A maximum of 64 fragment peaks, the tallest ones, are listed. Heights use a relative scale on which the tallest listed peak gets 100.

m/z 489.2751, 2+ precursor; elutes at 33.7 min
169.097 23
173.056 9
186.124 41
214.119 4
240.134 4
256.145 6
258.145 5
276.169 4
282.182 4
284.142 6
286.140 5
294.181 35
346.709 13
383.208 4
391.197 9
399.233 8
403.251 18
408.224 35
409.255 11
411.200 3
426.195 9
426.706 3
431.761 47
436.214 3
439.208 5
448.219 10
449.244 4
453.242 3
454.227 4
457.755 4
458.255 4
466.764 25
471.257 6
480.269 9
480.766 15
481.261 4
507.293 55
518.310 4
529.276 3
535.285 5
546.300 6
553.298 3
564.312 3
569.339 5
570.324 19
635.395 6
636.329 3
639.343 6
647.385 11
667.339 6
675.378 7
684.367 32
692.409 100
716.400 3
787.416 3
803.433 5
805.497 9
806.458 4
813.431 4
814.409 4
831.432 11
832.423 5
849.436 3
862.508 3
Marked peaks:
ion	m/z
y4	692.409
y6²⁺	431.761
y5²⁺	403.251
precursor-NH3²⁺	480.766
y4²⁺	346.709
precursor-H2O²⁺	480.269
b2	173.056
y5	805.497
y2-H2O	399.233
y4-NH3	675.378
y3-H2O	546.300
a3	258.145
b3	286.140
b6	803.433
y3	564.312
y6	862.508
Matches:
1. DGIKFK(glut)R 75%
Precursor neutral mass: 976.536 Da

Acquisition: The sample was obtained from Rattus rattus. The sample: treatment: p70S6 kinase inhibitor. Digestion was done with trypsin. The mass spectrometer used was LTQ Orbitrap Elite, with HCD as the fragmentation method.